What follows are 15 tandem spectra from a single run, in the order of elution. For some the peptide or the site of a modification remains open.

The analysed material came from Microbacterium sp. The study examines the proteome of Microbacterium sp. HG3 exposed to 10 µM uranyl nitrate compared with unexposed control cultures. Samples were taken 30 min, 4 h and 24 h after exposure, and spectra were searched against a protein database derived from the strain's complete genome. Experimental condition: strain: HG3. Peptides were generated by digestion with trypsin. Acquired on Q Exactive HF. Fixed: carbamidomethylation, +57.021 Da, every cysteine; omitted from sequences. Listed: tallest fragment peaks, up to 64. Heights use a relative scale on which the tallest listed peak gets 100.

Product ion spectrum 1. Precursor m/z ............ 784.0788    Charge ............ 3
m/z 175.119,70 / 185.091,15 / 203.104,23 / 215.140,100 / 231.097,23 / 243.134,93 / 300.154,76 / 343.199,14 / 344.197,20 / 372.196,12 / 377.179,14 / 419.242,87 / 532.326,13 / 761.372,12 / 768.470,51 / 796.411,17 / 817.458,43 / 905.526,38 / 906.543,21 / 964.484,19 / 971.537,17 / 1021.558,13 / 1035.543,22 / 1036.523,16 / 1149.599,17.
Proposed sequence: LEGAYTLLAMHEDHPGLVVGAR picked at isotope +1
Confidence: fairly high, 90%
Observed mass: 2349.215 Da (M+1 peak)
Fragment annotation: 175.119 is y1 | 215.140 is a2 | 243.134 is b2 | 300.154 is b3 | 768.470 is y8 | 905.526 is y9 | 1149.599 is y11

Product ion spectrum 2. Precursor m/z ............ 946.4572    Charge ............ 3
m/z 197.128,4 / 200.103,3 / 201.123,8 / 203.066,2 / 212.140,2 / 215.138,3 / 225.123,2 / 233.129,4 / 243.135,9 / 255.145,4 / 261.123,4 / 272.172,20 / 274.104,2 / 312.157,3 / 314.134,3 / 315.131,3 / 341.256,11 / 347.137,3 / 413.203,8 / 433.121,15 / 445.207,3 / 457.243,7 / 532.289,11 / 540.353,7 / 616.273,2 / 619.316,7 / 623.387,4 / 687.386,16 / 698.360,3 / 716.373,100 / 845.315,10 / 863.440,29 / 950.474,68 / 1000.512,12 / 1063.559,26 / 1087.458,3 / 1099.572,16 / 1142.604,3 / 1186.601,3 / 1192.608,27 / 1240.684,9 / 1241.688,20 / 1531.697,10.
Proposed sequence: KLVAQM[Oxidation]PSEVSDDDIEISFPSPYPR picked at isotope +1
Confidence: high, 99%
Observed mass: 2836.350 Da (M+1 peak)
Fragment annotation: 200.103 is internal-AQ | 201.123 is internal-IS | 203.066 is internal-SD | 215.138 is internal-IE-CO | 225.123 is internal-IE-H2O | 233.129 is internal-PY-CO | 243.135 is internal-IE | 255.145 is y2-NH3 | 261.123 is internal-PY | 272.172 is y2 | 314.134 is internal-PSE | 341.256 is b3 | 347.137 is internal-AQM[Oxidation] | 413.203 is internal-PSEV | 433.121 is internal-SDDD | 445.207 is internal-PSPY | 532.289 is y4 | 540.353 is b5 | 619.316 is y5 | 623.387 is b6-CH4SO | 687.386 is b6 | 698.360 is y6-H2O | 716.373 is y6 | 863.440 is y7 | 950.474 is y8 | 1000.512 is b9 | 1063.559 is y9 | 1099.572 is b10 | 1186.601 is b11 | 1192.608 is y10 | 1531.697 is b14

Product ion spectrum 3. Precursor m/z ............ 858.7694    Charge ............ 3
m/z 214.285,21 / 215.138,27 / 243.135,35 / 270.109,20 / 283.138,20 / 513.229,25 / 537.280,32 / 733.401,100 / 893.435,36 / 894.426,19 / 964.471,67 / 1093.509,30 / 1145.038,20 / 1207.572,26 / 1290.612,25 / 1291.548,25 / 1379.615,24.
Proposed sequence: ESAASTPPGAVLLATNEACPVQAYR picked at isotope +1
Confidence: fairly high, 90%
Source protein: GMP synthase (NMQ05_15070, A0ACD4B4I4)
Observed mass: 2573.286 Da (M+1 peak)
Fragment annotation: 270.109 is b3-H2O | 537.280 is y4 | 733.401 is y6 | 893.435 is y7 | 964.471 is y8 | 1093.509 is y9 | 1207.572 is y10 | 1290.612 is y11-H2O

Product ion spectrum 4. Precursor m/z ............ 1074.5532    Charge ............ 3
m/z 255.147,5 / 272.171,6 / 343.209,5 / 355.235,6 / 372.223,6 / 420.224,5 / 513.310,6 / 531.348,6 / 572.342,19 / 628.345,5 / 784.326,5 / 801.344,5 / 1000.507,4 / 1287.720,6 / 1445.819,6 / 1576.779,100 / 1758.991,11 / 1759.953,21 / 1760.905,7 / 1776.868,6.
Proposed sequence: DGTSNTGSVPSVVLM[Oxidation]PTDGTGPTIVAVHAVAPR picked at isotope +2
Confidence: low, 60%
Observed mass: 3220.638 Da (M+2 peak)
Fragment annotation: 255.147 is y2-NH3 | 272.171 is y2 | 343.209 is y3 | 513.310 is y5 | 801.344 is b9-H2O | 1445.819 is y15

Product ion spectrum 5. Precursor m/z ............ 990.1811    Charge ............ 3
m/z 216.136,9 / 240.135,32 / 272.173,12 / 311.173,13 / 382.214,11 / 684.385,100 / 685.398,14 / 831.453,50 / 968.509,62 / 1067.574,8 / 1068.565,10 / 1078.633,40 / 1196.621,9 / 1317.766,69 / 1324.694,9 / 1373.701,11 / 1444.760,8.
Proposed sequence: SKIETVVREEMAAAGAQEVHFPALMPR picked at isotope +1
Confidence: fairly high, 90%
Observed mass: 2967.521 Da (M+1 peak)
Fragment annotation: 216.136 is b2 | 272.173 is y2 | 684.385 is y6 | 831.453 is y7 | 968.509 is y8 | 1067.574 is y9 | 1196.621 is y10 | 1324.694 is y11 | 1373.701 is b12 | 1444.760 is b13

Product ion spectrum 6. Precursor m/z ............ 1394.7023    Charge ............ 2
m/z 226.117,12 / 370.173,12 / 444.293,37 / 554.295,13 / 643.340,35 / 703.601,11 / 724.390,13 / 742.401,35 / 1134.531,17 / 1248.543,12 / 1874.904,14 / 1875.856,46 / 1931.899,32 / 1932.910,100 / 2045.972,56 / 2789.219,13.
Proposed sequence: ATAIASGAVIGPDTTLVDCEVGEDAVVR picked at isotope +2
Confidence: low, 60%
Observed mass: 2787.390 Da (M+2 peak)
Fragment annotation: 226.117 is b3-H2O | 444.293 is y4 | 554.295 is b7-H2O | 643.340 is b8 | 724.390 is b9-H2O | 742.401 is b9 | 1248.543 is y11 | 1874.904 is y17 | 1931.899 is y18 | 1932.910 is y18 13C

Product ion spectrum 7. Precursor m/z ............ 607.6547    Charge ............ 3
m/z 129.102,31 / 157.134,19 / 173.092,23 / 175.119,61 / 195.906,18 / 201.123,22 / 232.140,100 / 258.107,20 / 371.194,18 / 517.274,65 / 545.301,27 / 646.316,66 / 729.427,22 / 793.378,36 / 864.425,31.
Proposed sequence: TAIQDIGVRAFEAVDGR picked at isotope +3
Confidence: low, 60%
Not ruled out: TAIQ[Deamidated]DIGVRAFEAVDGR picked at isotope +2 (very low, 30%)
The extra dalton could be deamidation or an isotope peak.
Observed mass: 1819.942 Da (M+3 peak)
Fragment annotation, taking the likeliest candidate: 173.092 is b2 | 175.119 is y1 | 232.140 is y2 | 517.274 is y5 | 646.316 is y6 | 793.378 is y7 | 864.425 is y8

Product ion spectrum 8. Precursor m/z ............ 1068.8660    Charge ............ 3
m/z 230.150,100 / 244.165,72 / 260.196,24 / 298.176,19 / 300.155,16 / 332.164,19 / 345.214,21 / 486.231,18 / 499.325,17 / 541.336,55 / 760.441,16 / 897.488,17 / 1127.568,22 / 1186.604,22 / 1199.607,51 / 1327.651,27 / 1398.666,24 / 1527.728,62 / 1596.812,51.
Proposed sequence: VVTKADGTEDVAIM[Oxidation]MVEAEATEHSWNLIK picked at isotope +1
Confidence: low, 60%
Not ruled out: VVTKADGTEDVAIMM[Oxidation]VEAEATEHSWNLIK picked at isotope +1 (very low, 25%)
The fragments leave the site open.
Observed mass: 3203.576 Da (M+1 peak)
Fragment annotation, taking the likeliest candidate: 230.150 is internal-TK | 244.165 is y4²⁺ | 260.196 is y2 | 300.155 is internal-VEA | 332.164 is internal-AIM[Oxidation] | 499.325 is b5 | 760.441 is y6 | 897.488 is y7 | 1127.568 is y9 | 1186.604 is b12 | 1327.651 is y11 | 1527.728 is y13

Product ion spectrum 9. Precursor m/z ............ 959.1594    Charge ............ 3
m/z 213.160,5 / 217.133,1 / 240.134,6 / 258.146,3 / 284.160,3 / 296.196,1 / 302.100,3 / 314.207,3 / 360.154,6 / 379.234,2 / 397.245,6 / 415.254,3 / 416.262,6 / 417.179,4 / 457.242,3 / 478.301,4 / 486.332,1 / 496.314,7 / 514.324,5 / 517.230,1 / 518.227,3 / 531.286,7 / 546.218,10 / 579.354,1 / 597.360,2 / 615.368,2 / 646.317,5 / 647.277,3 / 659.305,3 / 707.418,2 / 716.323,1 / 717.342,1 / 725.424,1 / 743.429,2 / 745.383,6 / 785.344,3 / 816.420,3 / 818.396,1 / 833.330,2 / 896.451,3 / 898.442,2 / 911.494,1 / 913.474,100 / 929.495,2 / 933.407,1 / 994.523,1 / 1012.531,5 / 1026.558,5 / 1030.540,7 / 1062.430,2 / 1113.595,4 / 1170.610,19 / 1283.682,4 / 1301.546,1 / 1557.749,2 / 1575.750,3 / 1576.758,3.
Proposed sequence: LVTTVTQGETPFDAEIGSLPAVDDLQR picked at isotope +3
Confidence: high, 99%
Observed mass: 2874.456 Da (M+3 peak)
Fragment annotation: 213.160 is b2 | 240.134 is internal-IGS-H2O | 258.146 is internal-IGS | 296.196 is b3-H2O | 314.207 is b3 | 360.154 is internal-PFD | 397.245 is b4-H2O | 415.254 is b4 | 416.262 is y3 | 457.242 is y8²⁺ | 486.332 is a5 | 496.314 is b5-H2O | 514.324 is b5 | 531.286 is y4 | 597.360 is b6-H2O | 615.368 is b6 | 646.317 is y5 | 725.424 is b7-H2O | 743.429 is b7 | 745.383 is y6 | 816.420 is y7 | 896.451 is y8-NH3 | 913.474 is y8 | 929.495 is b9 | 1012.531 is b10-H2O | 1026.558 is y9 | 1030.540 is b10 | 1113.595 is y10 | 1170.610 is y11 | 1283.682 is y12

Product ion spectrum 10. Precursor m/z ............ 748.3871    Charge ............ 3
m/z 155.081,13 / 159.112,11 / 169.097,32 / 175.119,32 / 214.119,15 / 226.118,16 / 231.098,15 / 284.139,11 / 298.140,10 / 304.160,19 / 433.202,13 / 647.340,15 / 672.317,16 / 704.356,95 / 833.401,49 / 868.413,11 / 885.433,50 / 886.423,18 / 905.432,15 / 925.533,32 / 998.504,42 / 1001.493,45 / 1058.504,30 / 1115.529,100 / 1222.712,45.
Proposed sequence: APWSVM[Oxidation]VNILGGPAEGTIEER picked at isotope +1
Confidence: medium, 80%
Observed mass: 2242.139 Da (M+1 peak)
Fragment annotation: 155.081 is internal-GP | 169.097 is b2 | 175.119 is y1 | 214.119 is internal-VN | 226.118 is internal-GPA | 284.139 is internal-PW | 298.140 is internal-PAE | 304.160 is y2 | 433.202 is y3 | 647.340 is y5 | 704.356 is y6 | 833.401 is y7 | 886.423 is y8-H2O | 1001.493 is y9 | 1058.504 is y10 | 1115.529 is y11

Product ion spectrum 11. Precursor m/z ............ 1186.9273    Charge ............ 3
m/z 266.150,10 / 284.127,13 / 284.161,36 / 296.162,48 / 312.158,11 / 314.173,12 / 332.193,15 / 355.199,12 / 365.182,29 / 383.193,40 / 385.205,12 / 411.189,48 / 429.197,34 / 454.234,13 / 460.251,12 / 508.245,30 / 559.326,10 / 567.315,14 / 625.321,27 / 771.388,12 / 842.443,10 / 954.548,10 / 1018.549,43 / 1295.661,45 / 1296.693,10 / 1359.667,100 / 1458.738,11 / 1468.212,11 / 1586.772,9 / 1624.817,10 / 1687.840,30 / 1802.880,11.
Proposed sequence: EIADPVSTSIADALTSALDTQVPEDM[Oxidation]RGVVQGAGK picked at isotope +1
Confidence: fairly high, 90%
Observed mass: 3557.760 Da (M+1 peak)
Fragment annotation: 266.150 is internal-PVS-H2O | 284.127 is internal-ADP | 284.161 is internal-PVS | 296.162 is b3-H2O | 314.173 is b3 | 332.193 is y4 | 383.193 is internal-ADPV | 385.205 is internal-PVST | 411.189 is b4-H2O | 429.197 is b4 | 460.251 is y5 | 508.245 is b5-H2O | 559.326 is y6 | 625.321 is b6 | 954.548 is y10-CH4SO | 1018.549 is y10 | 1359.667 is y13 | 1458.738 is y14 | 1586.772 is y15 | 1624.817 is b17-H2O | 1687.840 is y16 | 1802.880 is y17

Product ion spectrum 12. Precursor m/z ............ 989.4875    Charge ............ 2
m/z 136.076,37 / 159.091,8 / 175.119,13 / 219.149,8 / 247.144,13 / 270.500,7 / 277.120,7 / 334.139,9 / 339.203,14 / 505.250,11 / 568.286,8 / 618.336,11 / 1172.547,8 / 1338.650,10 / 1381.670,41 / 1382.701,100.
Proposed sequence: VFEGYPLQYFDLGWSR picked at isotope +1
Confidence: fairly high, 90%
Observed mass: 1976.960 Da (M+1 peak)
Fragment annotation: 136.076 is immonium Y | 159.091 is immonium W | 175.119 is y1 | 219.149 is a2 | 247.144 is b2 | 277.120 is internal-FE | 334.139 is internal-FEG | 339.203 is internal-PLQ | 505.250 is y4 | 618.336 is y5

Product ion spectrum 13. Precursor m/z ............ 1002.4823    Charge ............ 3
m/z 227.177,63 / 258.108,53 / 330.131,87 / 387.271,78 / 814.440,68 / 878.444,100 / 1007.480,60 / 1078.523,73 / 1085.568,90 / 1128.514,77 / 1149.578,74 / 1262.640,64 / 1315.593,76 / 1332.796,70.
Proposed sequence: FIMHGDGELAGWVDDVIAAEGM[Oxidation]TADIVR picked at isotope +1
Confidence: fairly high, 90%
Observed mass: 3004.425 Da (M+1 peak)
Fragment annotation: 258.108 is internal-AEG | 330.131 is internal-VDD | 387.271 is y3 | 814.440 is y8-CH4SO | 878.444 is y8 | 1007.480 is y9 | 1078.523 is y10 | 1128.514 is b11 | 1262.640 is y12

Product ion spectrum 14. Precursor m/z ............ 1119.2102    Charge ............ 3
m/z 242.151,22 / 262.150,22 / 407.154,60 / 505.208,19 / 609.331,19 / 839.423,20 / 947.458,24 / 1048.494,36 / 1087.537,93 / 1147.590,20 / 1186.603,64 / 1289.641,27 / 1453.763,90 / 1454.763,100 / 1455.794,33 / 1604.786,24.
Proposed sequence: YDQIFVPEYNLGAM[Oxidation]ENPGLVTFTEAYLSR picked at isotope +2
Confidence: medium, 80%
Observed mass: 3354.609 Da (M+2 peak)
Fragment annotation: 242.151 is internal-QI | 262.150 is y2 | 407.154 is b3 | 609.331 is y5 | 839.423 is y7 | 1087.537 is y9 | 1186.603 is y10 | 1453.763 is y13 | 1454.763 is y13 13C

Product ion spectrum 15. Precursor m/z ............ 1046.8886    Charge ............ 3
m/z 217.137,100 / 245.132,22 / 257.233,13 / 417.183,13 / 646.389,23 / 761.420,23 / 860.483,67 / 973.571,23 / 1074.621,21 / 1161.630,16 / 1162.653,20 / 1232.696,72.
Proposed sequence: MLGDSVAVYLADGLSKDGIASTIVDATSLVR picked at isotope +1
Confidence: fairly high, 90%
Observed mass: 3137.644 Da (M+1 peak)
Fragment annotation: 217.137 is a2 | 245.132 is b2 | 417.183 is b4 | 646.389 is y6 | 761.420 is y7 | 860.483 is y8 | 973.571 is y9 | 1074.621 is y10 | 1161.630 is y11 | 1232.696 is y12